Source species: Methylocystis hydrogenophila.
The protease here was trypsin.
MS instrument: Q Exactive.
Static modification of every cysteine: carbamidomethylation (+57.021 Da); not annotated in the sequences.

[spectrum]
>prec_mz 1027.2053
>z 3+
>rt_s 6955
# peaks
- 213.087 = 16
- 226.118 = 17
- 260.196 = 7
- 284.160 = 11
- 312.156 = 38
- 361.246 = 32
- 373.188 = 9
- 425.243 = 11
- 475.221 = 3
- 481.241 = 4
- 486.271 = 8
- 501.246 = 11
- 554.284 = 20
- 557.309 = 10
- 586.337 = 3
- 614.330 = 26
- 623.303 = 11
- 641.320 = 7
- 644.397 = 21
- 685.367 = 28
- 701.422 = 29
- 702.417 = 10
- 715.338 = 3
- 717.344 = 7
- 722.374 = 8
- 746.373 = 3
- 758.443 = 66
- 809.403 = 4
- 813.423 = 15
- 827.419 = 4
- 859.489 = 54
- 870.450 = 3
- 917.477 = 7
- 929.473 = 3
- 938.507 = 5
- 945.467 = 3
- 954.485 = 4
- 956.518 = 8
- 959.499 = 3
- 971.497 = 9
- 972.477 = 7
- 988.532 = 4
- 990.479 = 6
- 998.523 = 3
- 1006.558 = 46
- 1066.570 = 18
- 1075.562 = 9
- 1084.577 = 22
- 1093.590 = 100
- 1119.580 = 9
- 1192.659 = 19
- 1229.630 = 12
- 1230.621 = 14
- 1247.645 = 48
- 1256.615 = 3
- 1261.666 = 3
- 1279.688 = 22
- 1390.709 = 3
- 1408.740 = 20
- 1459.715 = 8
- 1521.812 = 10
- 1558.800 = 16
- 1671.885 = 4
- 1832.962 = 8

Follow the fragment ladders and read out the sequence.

The 3+ precursor ion, m/z 1027.2053, has neutral mass 3078.594 Da.

The y ladder begins at 19.018 (water plus a proton) and is read from the C-terminus:
y2 260.196: +241.178 = a gap that could be K + L/I
y3 361.246: +101.050 = T
y 644.397: +283.151 = a gap that could be P + W
y 701.422: +57.025 = G
y 758.443: +57.021 = G
y 859.489: +101.046 = T
y 1006.558: +147.069 = F
y 1093.590: +87.032 = S
y 1192.659: +99.069 = V
y 1279.688: +87.029 = S
y 1408.740: +129.052 = E
y 1521.812: +113.072 = L/I
y 1832.962: +311.150 = a gap that this step does not resolve
The gap from the last y ion to the whole peptide (MH+) is 1246.64, which corresponds to a gap that this step does not resolve

b ladder from the N-terminus, baseline proton = 1.007:
b 226.118: +225.111 = a gap that could be P + Q
b 501.246: +275.128 = a gap that could be F + Q, or K + M(+15.99)
b 614.330: +113.084 = L/I
b 685.367: +71.037 = A
b 813.423: +128.056 = Q
b 870.450: +57.027 = G
b 971.497: +101.047 = T
b 1084.577: +113.080 = L/I
b 1247.645: +163.068 = Y
b 1459.715: +212.070 = a gap that could be D + P
b 1558.800: +99.085 = V
b 1671.885: +113.085 = L/I

So far the sequence reads {225.111}{275.128}LAQGTLY{212.070}VLESVSFTGG{283.151}T{241.178}, with masses in place of the unread parts. L is written for L/I.

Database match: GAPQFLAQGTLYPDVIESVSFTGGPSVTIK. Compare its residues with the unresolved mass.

The gap of 225.111 is GAP, calculated 225.111.
The gap of 275.128 is QF, calculated 275.127.
The gap of 212.070 is PD, calculated 212.080.
The gap of 283.151 is PSV, calculated 283.153.
The gap of 241.178 is IK, calculated 241.179.
Its calculated mass is 3078.591 Da, and the precursor gives 3078.594.

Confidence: high, 98%
Peak assignments: internal PD 213.087 | b(3) 226.118 | y(2) 260.196 | internal PSV 284.160 | internal PDV 312.156 | y(3) 361.246 | internal PQF 373.188 | internal PDVI 425.243 | internal YPDV 475.221 | internal PQFL 486.271 | b(5) 501.246 | internal PDVIE 554.284 | internal PQFLA 557.309 | a(6) 586.337 | b(6) 614.330 | y(6) 644.397 | b(7) 685.367 | y(7) 701.422 | y(8) 758.443 | b(8) 813.423 | y(9) 859.489 | b(9) 870.450 | b(10) 971.497 | y(19)++ 998.523 | y(10) 1006.558 | b(11)-H2O 1066.570 | b(11) 1084.577 | y(11) 1093.590 | y(12) 1192.659 | b(12)-H2O 1229.630 | b(12)-NH3 1230.621 | b(12) 1247.645 | y(13)-H2O 1261.666 | y(13) 1279.688 | y(14)-H2O 1390.709 | y(14) 1408.740 | b(14) 1459.715 | y(15) 1521.812 | b(15) 1558.800 | b(16) 1671.885 | y(18) 1832.962